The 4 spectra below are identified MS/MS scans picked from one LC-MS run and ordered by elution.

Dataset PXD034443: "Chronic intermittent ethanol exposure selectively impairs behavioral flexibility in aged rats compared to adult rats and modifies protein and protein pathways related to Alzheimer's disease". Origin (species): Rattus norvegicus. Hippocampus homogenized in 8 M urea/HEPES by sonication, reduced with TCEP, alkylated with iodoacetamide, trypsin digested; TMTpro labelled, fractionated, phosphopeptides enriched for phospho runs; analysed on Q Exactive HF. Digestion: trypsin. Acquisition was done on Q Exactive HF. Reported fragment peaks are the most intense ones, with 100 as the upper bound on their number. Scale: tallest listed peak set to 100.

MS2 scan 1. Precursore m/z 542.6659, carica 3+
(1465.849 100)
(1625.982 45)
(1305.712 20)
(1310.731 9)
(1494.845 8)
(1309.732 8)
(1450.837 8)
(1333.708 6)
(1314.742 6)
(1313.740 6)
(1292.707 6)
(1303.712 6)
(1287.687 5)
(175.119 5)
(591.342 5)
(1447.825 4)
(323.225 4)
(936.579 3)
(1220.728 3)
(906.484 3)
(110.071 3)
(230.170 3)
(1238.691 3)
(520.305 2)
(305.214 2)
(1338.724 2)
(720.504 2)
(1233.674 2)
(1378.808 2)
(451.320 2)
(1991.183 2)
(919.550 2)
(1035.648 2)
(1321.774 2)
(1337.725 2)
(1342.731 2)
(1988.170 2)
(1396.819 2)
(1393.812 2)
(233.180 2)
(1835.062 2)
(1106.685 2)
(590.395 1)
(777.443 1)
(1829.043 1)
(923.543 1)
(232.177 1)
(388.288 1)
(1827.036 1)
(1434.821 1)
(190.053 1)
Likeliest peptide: (tmtpro)-TNAVSEIK(tmtpro)R (fairly confident, 90%)
Modifications: a TMTpro tag on the N-terminus and a TMTpro tag on K8
Calculated mass: 1624.9757 Da
Bond coverage: 7 of 8
Protein's organism: Rattus norvegicus
Peak labels: 175.119 is y1+ | 305.214 is cleaved tag | 520.305 is b2+ | 590.395 is y2-NH3+ | 591.342 is b3+ | 720.504 is y3+ | 777.443 is b5+ | 906.484 is b6+ | 919.550 is y5-NH3+ | 936.579 is y5+ | 1035.648 is y6+ | 1106.685 is y7+ | 1220.728 is y8+ | 1625.982 is p+

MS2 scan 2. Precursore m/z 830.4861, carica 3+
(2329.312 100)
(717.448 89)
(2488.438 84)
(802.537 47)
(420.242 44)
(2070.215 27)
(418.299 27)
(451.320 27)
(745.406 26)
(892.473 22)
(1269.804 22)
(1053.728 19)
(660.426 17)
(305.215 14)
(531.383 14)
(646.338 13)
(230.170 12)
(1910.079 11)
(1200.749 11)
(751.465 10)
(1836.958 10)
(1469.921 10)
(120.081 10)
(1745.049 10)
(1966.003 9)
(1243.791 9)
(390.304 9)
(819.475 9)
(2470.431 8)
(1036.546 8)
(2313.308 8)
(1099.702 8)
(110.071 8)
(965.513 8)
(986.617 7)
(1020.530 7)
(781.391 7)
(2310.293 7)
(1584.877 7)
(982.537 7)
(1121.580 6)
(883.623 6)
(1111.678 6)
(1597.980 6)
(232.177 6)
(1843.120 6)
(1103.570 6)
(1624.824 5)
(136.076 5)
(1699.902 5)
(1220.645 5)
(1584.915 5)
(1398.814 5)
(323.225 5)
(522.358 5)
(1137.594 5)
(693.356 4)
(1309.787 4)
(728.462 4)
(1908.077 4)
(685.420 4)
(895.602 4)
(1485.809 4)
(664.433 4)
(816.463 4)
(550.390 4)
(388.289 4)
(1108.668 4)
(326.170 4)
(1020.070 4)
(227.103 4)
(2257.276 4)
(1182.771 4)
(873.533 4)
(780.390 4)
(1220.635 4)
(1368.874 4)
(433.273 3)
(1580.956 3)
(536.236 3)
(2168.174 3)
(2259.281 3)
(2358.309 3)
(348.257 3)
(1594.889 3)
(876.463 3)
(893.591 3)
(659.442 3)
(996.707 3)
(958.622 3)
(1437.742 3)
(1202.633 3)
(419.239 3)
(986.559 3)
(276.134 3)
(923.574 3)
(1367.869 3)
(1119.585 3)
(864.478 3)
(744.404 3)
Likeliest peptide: (tmtpro)-DPEVFQTVSEGLK(tmtpro)K(tmtpro) (confident, 99%)
Modifications: a TMTpro tag on the N-terminus, a TMTpro tag on K13 and a TMTpro tag on K14
Calculated mass: 2488.4359 Da
Bond coverage: 12 of 13
Protein's organism: Rattus norvegicus
Peak labels: 120.081 is imm F | 305.215 is cleaved tag | 326.170 is internal PEV | 420.242 is b1+ | 451.320 is y1+ | 646.338 is b3+ | 745.406 is b4+ | 864.478 is a5+ | 883.623 is y2+ | 892.473 is b5+ | 996.707 is y3+ | 1020.070 is b13++ | 1020.530 is b6+ | 1053.728 is y4+ | 1103.570 is b7-H2O+ | 1121.580 is b7+ | 1182.771 is y5+ | 1202.633 is b8-H2O+ | 1220.645 is b8+ | 1269.804 is y6+ | 1368.874 is y7+ | 1469.921 is y8+ | 1580.956 is y9-NH3+ | 1597.980 is y9+ | 1745.049 is y10+ | 2070.215 is y13+

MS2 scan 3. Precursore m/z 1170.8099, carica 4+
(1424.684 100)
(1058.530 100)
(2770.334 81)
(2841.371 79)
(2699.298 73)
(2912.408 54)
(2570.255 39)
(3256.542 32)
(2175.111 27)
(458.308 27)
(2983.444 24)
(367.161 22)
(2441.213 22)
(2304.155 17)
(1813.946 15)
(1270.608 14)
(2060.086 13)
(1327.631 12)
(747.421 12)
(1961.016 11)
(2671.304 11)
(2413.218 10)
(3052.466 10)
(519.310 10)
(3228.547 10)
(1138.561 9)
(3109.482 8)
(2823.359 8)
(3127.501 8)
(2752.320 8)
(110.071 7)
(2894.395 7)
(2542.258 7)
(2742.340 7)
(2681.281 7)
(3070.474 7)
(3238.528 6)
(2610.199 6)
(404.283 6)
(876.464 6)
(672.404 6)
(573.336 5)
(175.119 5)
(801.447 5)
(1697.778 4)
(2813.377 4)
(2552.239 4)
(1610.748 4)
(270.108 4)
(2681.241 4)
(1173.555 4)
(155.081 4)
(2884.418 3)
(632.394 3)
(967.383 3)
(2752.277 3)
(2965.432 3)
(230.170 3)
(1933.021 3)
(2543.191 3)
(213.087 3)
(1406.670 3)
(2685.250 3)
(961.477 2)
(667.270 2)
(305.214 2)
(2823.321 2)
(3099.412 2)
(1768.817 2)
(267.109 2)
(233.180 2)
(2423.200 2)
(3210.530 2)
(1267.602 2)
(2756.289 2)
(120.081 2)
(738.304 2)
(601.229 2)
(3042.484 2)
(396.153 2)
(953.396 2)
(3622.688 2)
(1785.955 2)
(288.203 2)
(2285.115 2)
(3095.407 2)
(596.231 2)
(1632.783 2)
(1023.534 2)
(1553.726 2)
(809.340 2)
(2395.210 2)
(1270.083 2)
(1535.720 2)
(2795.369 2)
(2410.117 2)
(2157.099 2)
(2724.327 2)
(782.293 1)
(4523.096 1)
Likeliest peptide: (tmtpro)-VDIDEFDENK(tmtpro)FVDEHEEAAAASGEPGPDPC(cam)EVDGLLR (confident, 99%)
Modifications: a TMTpro tag on the N-terminus, a TMTpro tag on K10 and carbamidomethylation on C30
Calculated mass: 4679.2107 Da
Bond coverage: 34 of 36
Protein's organism: Rattus norvegicus
Peak labels: 110.071 is imm H | 120.081 is imm F | 155.081 is internal PG | 175.119 is y1+ | 213.087 is internal PD | 267.109 is internal EH | 270.108 is internal GPD | 288.203 is y2+ | 305.214 is cleaved tag | 367.161 is internal PGPD | 396.153 is internal EHE | 404.283 is b1+ | 458.308 is y4+ | 519.310 is b2+ | 573.336 is y5+ | 601.229 is internal PC(cam)EVD | 632.394 is b3+ | 672.404 is y6+ | 747.421 is b4+ | 801.447 is y7+ | 876.464 is b5+ | 961.477 is y8+ | 1023.534 is b6+ | 1058.530 is y9+ | 1138.561 is b7+ | 1173.555 is y10+ | 1267.602 is b8+ | 1270.608 is y11+ | 1327.631 is y12+ | 1406.670 is y13-H2O+ | 1424.684 is y13+ | 1553.726 is y14+ | 1610.748 is y15+ | 1697.778 is y16+ | 1768.817 is y17+ | 1785.955 is a10+ | 1813.946 is b10+ | 1933.021 is a11+ | 1961.016 is b11+ | 2060.086 is b12+ | 2157.099 is b13-H2O+ | 2175.111 is b13+ | 2304.155 is b14+ | 2413.218 is a15+ | 2423.200 is b15-H2O+ | 2441.213 is b15+ | 2542.258 is a16+ | 2552.239 is b16-H2O+ | 2570.255 is b16+ | 2671.304 is a17+ | 2681.281 is b17-H2O+ | 2699.298 is b17+ | 2742.340 is a18+ | 2752.320 is b18-H2O+ | 2770.334 is b18+ | 2813.377 is a19+ | 2823.359 is b19-H2O+ | 2841.371 is b19+ | 2884.418 is a20+ | 2894.395 is b20-H2O+ | 2912.408 is b20+ | 2965.432 is b21-H2O+ | 2983.444 is b21+ | 3042.484 is a22+ | 3052.466 is b22-H2O+ | 3070.474 is b22+ | 3109.482 is b23-H2O+ | 3127.501 is b23+ | 3228.547 is a24+ | 3238.528 is b24-H2O+ | 3256.542 is b24+ | 3622.688 is b28+

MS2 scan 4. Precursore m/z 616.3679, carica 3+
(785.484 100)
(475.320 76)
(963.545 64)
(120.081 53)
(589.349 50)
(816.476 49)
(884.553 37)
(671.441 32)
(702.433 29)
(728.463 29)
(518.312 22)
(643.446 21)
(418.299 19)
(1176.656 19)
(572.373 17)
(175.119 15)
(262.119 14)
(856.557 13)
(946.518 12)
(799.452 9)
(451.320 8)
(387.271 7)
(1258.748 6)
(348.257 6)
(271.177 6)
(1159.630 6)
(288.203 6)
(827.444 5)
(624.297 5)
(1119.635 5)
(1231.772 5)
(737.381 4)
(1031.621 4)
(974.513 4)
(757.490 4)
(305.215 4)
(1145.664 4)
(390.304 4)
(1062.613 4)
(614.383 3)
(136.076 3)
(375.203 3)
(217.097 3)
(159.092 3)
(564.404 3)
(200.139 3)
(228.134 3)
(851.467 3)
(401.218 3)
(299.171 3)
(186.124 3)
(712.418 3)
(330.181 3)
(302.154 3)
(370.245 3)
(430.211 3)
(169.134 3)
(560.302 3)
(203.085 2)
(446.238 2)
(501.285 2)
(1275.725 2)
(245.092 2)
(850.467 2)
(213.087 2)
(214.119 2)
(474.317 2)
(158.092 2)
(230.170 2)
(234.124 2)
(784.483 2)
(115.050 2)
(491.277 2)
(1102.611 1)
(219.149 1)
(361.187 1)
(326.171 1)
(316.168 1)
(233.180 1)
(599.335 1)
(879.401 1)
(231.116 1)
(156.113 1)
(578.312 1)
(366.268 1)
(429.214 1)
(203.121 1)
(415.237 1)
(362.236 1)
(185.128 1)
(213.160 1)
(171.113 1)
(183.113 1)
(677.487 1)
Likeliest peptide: (tmtpro)-LGPVGGVFNLAMVLR (confident, 99%)
Modifications: a TMTpro tag on the N-terminus
Calculated mass: 1846.0824 Da
Bond coverage: 14 of 14
Protein's organism: Rattus norvegicus
Peak labels: 115.050 is internal GG | 120.081 is imm F | 158.092 is y1-NH3+ | 175.119 is y1+ | 185.128 is internal LA | 200.139 is internal NL-CO | 203.085 is internal AM | 203.121 is internal MV-CO | 213.160 is internal VL | 214.119 is internal VGG | 228.134 is internal NL | 231.116 is internal MV | 234.124 is internal FN-CO | 262.119 is internal FN | 271.177 is y2-NH3+ | 288.203 is y2+ | 299.171 is internal NLA | 302.154 is internal AMV | 305.215 is cleaved tag | 316.168 is internal LAM | 361.187 is internal VFN | 370.245 is y3-NH3+ | 375.203 is internal FNL | 387.271 is y3+ | 390.304 is a1+ | 415.237 is internal LAMV | 418.299 is b1+ | 430.211 is internal NLAM | 446.238 is internal FNLA | 475.320 is b2+ | 501.285 is y4-NH3+ | 518.312 is y4+ | 572.373 is b3+ | 589.349 is y5+ | 643.446 is a4+ | 671.441 is b4+ | 702.433 is y6+ | 728.463 is b5+ | 757.490 is a6+ | 785.484 is b6+ | 799.452 is y7-NH3+ | 816.476 is y7+ | 856.557 is a7+ | 884.553 is b7+ | 946.518 is y8-NH3+ | 963.545 is y8+ | 1031.621 is b8+ | 1062.613 is y9+ | 1102.611 is y10-NH3+ | 1119.635 is y10+ | 1145.664 is b9+ | 1159.630 is y11-NH3+ | 1176.656 is y11+ | 1258.748 is b10+ | 1275.725 is y12+